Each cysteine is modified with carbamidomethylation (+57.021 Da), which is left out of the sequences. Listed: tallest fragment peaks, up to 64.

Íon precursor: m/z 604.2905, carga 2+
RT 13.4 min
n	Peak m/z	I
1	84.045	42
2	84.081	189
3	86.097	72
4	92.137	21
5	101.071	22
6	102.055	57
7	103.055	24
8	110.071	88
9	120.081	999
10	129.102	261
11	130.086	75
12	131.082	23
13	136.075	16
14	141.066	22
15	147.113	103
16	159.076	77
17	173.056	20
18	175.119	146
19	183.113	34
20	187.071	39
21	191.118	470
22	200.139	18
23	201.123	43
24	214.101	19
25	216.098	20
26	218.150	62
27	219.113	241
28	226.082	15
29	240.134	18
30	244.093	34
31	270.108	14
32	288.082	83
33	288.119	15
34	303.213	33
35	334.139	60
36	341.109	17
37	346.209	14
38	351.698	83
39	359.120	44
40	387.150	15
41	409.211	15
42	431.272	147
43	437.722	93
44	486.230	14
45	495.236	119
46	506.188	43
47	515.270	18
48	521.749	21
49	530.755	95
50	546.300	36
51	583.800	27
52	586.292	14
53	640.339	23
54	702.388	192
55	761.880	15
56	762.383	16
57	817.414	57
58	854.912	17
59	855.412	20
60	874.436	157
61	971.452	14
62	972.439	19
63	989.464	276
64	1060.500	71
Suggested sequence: FADGDVGDQKR [0.99]
Modified residues: none
Molecular formula: C50H78N16O19
Precursor mass error: +2.9 ppm
Share of listed intensity explained: 77%
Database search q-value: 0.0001
Neutral mass: 1206.566 Da
Peaks accounted for: {"175.119": "y1 +R", "303.213": "y2 +K", "431.272": "y3 +Q", "546.300": "y4 +D", "702.388": "y6 +VG", "351.698": "y6++", "817.414": "y7 +D", "409.211": "y7++", "874.436": "y8 +G", "437.722": "y8++", "989.464": "y9 +D", "495.236": "y9++", "1060.500": "y10 +A", "530.755": "y10++", "219.113": "b2 +FA", "334.139": "b3 +D", "506.188": "b5 +GD", "586.292": "y5-NH3", "971.452": "y9-H2O", "972.439": "y9-NH3", "486.230": "y9-H2O++", "521.749": "y10-H2O++", "191.118": "a2", "159.076": "AD-CO internal", "173.056": "DG internal", "187.071": "AD internal", "216.098": "DQ-CO internal", "244.093": "DQ internal", "288.082": "DGD internal", "359.120": "ADGD internal", "387.150": "DGDV internal", "84.045": "Q-NH3 immonium", "84.081": "K-NH3 immonium", "101.071": "Q immonium", "120.081": "F immonium"}

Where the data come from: Sample species: Roseburia intestinalis L1-82. The study asks how the gut Firmicute Roseburia intestinalis degrades dietary β-mannans. Cultures grown on YCFA with glucose or acetylated galactoglucomannan (AcGGM) as sole carbon source were compared by label-free proteomics of gel-fractionated proteins. Experimental condition: strain: L1-82; genome: PRJNA30005; medium: YCFA with 0.5% glucose; time: mid-exponential phase. The proteins underwent trypsin digestion. The instrument was Q Exactive, and the fragmentation method was HCD.